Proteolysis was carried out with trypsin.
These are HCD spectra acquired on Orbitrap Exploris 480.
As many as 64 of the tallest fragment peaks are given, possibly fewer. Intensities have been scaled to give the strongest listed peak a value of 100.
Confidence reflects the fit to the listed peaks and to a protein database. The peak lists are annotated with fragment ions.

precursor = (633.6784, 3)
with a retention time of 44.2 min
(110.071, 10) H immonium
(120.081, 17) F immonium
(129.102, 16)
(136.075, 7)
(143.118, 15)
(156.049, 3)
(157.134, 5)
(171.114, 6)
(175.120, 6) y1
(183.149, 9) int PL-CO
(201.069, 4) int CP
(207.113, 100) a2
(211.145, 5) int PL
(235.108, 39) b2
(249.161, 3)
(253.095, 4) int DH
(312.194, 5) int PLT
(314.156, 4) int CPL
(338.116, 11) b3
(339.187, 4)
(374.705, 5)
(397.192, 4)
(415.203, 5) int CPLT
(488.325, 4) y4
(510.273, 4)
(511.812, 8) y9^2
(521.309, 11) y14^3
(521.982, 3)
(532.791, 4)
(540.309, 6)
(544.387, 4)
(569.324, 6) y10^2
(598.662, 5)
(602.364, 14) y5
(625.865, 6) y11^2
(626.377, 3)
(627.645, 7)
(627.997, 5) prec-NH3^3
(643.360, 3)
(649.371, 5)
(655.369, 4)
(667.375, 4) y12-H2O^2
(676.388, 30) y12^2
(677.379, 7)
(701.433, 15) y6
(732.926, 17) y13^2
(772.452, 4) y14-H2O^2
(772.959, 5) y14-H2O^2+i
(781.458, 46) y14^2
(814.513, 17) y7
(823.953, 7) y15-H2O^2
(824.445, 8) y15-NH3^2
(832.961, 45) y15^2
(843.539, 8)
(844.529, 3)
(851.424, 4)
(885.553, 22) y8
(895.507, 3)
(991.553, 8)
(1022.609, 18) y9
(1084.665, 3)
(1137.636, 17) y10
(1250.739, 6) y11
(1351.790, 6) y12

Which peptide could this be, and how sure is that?
SFCPLTLDHALVNSIIR (very high, 99%)